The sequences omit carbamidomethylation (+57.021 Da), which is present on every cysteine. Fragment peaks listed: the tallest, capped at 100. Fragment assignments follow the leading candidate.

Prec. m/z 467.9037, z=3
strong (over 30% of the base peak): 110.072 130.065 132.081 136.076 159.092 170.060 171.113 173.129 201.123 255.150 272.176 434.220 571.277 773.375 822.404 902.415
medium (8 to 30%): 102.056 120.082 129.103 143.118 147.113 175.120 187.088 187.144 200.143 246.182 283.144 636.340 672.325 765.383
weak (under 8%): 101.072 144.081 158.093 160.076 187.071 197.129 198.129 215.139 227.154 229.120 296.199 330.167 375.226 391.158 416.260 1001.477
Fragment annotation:
E immonium 102.056
H immonium 110.072
y1-NH3 158.093
W immonium 159.092
y1 175.120
a2 272.176
int TVE 330.167
y4 434.220
y5 571.277
y6 672.325
y7 773.375
y8 902.415
y9 1001.477
Rank 1: WLTVETTHGAMR
Match probability: 0.99
Mods: none | Mass error: +1.6 ppm | Matched intensity: 36% | Precursor neutral mass: 1400.689 Da
Apparently also in the isolation window: LGEGGFEVK/2 at m/z 468.25, with y1 147.113, b2 171.113, y2 246.182, y3 375.226, y6 636.340, y7 765.383, y8 822.404

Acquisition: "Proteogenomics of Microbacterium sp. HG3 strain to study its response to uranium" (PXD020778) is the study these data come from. The material is from Microbacterium sp. The sample: strain: HG3. The digestion used trypsin. The data come from Q Exactive HF.